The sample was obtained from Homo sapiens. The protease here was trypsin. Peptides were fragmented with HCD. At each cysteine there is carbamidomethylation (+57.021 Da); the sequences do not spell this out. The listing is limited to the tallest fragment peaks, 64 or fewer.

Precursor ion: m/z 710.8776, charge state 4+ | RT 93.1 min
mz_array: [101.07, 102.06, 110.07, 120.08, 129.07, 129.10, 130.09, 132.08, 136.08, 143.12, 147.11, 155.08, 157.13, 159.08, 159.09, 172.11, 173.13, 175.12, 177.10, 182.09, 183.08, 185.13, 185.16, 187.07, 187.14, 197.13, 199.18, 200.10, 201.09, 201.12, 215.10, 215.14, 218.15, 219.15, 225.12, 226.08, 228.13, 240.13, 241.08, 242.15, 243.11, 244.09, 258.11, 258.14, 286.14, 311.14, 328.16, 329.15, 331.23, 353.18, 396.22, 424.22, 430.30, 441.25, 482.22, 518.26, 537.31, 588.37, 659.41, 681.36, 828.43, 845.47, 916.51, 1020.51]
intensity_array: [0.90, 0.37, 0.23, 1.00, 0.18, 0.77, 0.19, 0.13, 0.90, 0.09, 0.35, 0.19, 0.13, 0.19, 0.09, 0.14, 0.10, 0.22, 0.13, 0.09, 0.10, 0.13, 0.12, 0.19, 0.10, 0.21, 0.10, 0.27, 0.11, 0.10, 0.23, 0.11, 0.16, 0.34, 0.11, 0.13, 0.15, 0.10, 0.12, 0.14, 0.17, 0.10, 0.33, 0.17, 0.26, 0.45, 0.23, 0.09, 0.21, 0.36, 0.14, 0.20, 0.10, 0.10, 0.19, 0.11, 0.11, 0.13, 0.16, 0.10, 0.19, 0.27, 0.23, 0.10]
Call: QAQILASEAEKAEQINQAAGEASAVLAK at M+1
How sure: 90%
Molecular formula: C120H203N35O44
From protein: Stomatin-like protein 2, mitochondrial (STOML2, Q9UJZ1)
Fragment ions: 147.11 is y1, 218.15 is y2, 331.23 is y3, 430.30 is y4, 588.37 is y6, 659.41 is y7, 845.47 is y9, 916.51 is y10, 200.10 is b2, 328.16 is b3, 441.25 is b4, 129.10 is y1-H2O, 130.09 is y1-NH3, 201.12 is y2-NH3, 182.09 is b2-H2O, 183.08 is b2-NH3, 311.14 is b3-NH3, 424.22 is b4-NH3, 537.31 is b5-NH3, 101.07 is a1, 172.11 is a2, 240.13 is internal SAV-H2O, 258.11 is internal AGE, 258.14 is internal SAV, 329.15 is internal AEQ, 102.06 is imm(E)